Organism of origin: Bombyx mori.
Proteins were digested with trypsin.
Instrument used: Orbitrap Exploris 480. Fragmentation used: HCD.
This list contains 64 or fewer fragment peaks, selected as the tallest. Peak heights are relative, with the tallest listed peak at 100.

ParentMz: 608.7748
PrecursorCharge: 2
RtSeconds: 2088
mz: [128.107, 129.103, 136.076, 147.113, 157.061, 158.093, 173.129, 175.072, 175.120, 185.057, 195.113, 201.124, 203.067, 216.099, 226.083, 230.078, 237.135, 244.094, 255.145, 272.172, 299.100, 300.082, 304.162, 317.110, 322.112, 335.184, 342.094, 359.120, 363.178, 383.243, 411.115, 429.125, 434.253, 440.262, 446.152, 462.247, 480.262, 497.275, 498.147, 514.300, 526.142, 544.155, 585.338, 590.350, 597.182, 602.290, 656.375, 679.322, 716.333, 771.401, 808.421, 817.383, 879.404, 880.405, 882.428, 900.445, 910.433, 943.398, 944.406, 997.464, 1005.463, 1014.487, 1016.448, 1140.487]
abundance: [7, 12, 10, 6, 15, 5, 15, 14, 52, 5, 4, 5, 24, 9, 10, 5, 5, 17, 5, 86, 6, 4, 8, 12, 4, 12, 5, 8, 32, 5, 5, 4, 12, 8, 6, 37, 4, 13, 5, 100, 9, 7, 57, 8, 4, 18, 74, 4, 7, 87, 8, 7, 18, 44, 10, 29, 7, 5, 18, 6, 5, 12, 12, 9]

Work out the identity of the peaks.
175.120 y1+ +R, 304.162 y2+ +E, 514.300 y4+ +PI, 585.338 y5+ +A, 656.375 y6+ +A, 771.401 y7+ +D, 900.445 y8+ +E, 1014.487 y9+ +N, 203.067 b2+ +SD, 317.110 b3+ +N, 446.152 b4+ +E, 158.093 y1-NH3+, 497.275 y4-NH3+, 882.428 y8-H2O+, 997.464 y9-NH3+, 185.057 b2-H2O+, 299.100 b3-H2O+, 300.082 b3-NH3+, 429.125 b4-NH3+, 544.155 b5-NH3+, 175.072 a2+, 216.099 int. NE-CO, 226.083 int. NE-H2O, 230.078 int. DN, 244.094 int. NE, 359.120 int. DNE

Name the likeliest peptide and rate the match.
#1 SDNEDAAPIER (0.99)